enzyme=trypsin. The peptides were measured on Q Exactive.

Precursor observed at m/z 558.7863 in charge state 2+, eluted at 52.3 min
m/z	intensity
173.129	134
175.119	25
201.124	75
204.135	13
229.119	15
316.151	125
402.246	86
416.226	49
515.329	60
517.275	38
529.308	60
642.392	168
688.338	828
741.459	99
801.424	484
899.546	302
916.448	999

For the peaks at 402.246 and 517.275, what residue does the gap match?
The gap is 115.029, which matches aspartate (D), residue mass 115.027.

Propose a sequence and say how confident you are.
SLDIGNDNIR
Certainty: 99%

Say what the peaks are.
- y8, 916.45
- y6, 688.34
- y7, 801.42
- a2, 173.13
- b3, 316.15
- y3, 402.25
- b2, 201.12
- y4, 517.28
- y1, 175.12
- int. LD, 229.12

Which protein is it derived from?
Collagen alpha-3(VI) chain (COL6A3, P12111), residues 668 to 677.